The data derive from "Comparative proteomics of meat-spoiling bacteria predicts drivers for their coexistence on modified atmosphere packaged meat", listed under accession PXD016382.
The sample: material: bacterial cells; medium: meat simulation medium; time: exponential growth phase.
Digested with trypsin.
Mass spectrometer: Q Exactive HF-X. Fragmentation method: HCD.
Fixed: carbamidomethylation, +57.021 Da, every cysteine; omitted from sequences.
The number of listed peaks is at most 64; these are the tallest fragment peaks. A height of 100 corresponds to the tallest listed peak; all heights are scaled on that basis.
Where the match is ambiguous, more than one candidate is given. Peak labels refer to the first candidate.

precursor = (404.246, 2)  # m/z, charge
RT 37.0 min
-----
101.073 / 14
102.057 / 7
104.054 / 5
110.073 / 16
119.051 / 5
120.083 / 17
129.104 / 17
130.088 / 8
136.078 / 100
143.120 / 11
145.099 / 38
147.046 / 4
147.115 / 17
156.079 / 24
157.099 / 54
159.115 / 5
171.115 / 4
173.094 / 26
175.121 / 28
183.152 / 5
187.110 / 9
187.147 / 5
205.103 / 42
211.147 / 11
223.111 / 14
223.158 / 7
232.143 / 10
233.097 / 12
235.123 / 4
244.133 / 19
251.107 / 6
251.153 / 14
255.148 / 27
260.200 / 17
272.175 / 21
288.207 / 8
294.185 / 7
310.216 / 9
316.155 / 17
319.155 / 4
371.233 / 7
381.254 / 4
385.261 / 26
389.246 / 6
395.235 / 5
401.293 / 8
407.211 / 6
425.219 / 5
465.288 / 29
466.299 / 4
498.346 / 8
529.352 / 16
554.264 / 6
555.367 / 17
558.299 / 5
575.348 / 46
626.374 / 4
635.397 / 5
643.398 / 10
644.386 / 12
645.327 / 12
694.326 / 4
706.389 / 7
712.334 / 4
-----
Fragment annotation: 156.079: y1+ +H, 255.148: y2+ +V, 465.288: y4+ +PI, 635.397: y6+ +AV, 173.094: b2+ +TA, 244.133: b3+ +A, 145.099: a2+, 310.216: internal VPI, 381.254: internal AVPI, 110.073: immonium H
Peptide candidates:
#1 TAAVPIVH, 98%
Chemical formula: C37H62N10O10
Intensity explained: 21%
Cleavages seen: 5 of 7
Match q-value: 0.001
Taxon: Carnobacterium maltaromaticum